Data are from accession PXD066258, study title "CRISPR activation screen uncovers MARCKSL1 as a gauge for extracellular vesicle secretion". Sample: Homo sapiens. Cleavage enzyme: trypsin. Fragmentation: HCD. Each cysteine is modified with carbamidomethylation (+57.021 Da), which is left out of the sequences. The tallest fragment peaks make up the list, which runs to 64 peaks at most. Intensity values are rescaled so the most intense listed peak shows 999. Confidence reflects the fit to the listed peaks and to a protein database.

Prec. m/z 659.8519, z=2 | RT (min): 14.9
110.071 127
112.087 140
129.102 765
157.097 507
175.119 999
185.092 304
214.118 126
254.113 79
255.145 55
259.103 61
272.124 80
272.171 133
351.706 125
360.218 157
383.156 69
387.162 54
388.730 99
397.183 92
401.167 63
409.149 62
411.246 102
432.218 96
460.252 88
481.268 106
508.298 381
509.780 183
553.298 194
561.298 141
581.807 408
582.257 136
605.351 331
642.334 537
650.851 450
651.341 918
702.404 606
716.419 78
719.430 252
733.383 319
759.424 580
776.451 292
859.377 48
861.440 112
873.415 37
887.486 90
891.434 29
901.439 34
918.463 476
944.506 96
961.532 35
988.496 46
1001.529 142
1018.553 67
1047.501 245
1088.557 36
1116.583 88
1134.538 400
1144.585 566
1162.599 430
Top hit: GVGSGGQGPPPPRR (99%)
Molecular formula: C55H91N21O17
Calculated monoisotopic mass: 1317.6902 Da
Share of listed intensity explained: 70%
Protein's organism: Homo sapiens
Neutral mass: 1317.689 Da
Assigned peaks: imm. R-NH3 at 112.087, a2+ at 129.102, b2+ at 157.097, y1+ at 175.119, b3+ at 214.118, internal-GSGG at 259.103, y7++ at 388.730, b6-H2O+ at 397.183, y3-NH3+ at 411.246, y9++ at 481.268, y4-NH3+ at 508.298, y10++ at 509.780, y11++ at 553.298, y12++ at 581.807, b8-H2O+ at 582.257, y5-NH3+ at 605.351, prec-H2O++ at 650.851, prec-NH3++ at 651.341, y6-NH3+ at 702.404, y6+ at 719.430, y7-NH3+ at 759.424, y7+ at 776.451, b11-H2O+ at 873.415, y8-NH3+ at 887.486, b11+ at 891.434, y9-NH3+ at 944.506, y9+ at 961.532, y10-NH3+ at 1001.529, y10+ at 1018.553, y11-NH3+ at 1088.557, a13+ at 1116.583, b13+ at 1144.585, y12+ at 1162.599